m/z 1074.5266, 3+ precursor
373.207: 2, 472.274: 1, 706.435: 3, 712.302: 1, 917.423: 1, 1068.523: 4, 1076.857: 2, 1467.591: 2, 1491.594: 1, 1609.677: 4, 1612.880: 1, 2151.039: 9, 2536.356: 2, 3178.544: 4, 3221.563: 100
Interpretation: TTGIVMDSGDGVTHTVPIYEGYALPHAILR + a calcium ion in place of two protons (+37.947 Da) (site open)
Reliability: possible, 40%
Other contenders: anything else, possible, 60%
Neutral mass: 3220.558 Da
Ion assignments: precursor at 3221.563; b16 at 1609.677; precursor-H2O+++ at 1068.523; y6 at 706.435; b4 at 373.207; b5 at 472.274; y14 at 1612.880

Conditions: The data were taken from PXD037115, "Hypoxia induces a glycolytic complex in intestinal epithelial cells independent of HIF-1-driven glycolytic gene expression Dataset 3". Origin (species): Homo sapiens. Sample conditions: strain: Caco-2; material: cells. The digestion used trypsin. Tandem mass spectra were obtained on Q Exactive. Charge deconvolution was applied to those fragments whose charge was readable.